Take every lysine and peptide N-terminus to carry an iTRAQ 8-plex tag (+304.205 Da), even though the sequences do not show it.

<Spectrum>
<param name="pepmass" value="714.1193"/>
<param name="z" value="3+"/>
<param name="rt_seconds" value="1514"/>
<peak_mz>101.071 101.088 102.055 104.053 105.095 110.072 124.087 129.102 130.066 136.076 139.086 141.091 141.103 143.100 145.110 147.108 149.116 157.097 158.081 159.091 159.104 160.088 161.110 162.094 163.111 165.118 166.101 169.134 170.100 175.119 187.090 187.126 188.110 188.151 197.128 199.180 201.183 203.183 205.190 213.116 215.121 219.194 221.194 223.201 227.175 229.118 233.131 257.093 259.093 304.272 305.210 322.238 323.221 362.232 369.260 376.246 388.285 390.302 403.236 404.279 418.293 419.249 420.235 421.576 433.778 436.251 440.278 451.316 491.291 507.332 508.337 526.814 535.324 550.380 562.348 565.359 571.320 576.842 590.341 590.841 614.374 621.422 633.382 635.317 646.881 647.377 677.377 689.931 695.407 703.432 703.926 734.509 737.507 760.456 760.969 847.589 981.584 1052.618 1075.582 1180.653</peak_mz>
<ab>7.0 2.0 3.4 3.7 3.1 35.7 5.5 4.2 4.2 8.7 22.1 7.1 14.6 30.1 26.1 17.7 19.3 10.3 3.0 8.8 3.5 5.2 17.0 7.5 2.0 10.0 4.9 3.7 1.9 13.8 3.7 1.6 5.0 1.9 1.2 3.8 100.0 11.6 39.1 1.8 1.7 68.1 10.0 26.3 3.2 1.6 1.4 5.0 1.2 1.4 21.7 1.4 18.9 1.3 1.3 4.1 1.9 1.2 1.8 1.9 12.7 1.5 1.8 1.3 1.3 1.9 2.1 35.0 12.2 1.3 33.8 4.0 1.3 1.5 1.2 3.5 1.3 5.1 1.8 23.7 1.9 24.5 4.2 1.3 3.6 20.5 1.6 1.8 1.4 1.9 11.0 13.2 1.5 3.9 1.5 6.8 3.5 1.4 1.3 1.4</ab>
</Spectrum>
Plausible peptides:
  KEDAQLLILGK, 99%
Modified residues: only the fixed ones | Formula: C76[13C]21H170N23[15N]3O26 | Monoisotopic mass: 2139.3395 Da | Explained intensity: 25% | From protein: Electron transfer flavoprotein subunit beta (A0A3Q1FQW4) | Location: 113-123 | Taxon: Acanthochromis polyacanthus | Neutral mass: 2139.336 Da | Residues whose order the peaks leave open: none
Marked peaks: 451.316 [y1+] | 508.337 [y2+] | 621.422 [y3+] | 590.841 [b5++] | 305.210 [cleaved tag] | 647.377 [b6++] | 734.509 [y4+] | 491.291 [b3++] | 703.926 [b7++] | 101.071 [immonium Q] | 847.589 [y5+] | 526.814 [b4++] | 760.456 [b8++] | 981.584 [b3+] | 102.055 [immonium E] | 737.507 [b1+] | 1052.618 [b4+] | 695.407 [b7-NH3++] | 369.260 [b1++] | 433.778 [b2++]

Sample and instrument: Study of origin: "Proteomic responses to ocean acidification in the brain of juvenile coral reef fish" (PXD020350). Source species: Acanthochromis polyacanthus. Recorded for this sample: material: whole brain; time: juvenile, 5 weeks old; extract: protein, tryptic peptides, SCX fractionated; mixed channels: control and elevated CO2 (short-term, long-term, inter-generational) for sensitive and tolerant parental phenotypes. Proteolysis was carried out with trypsin. The experiment used Q Exactive HF as its mass spectrometer.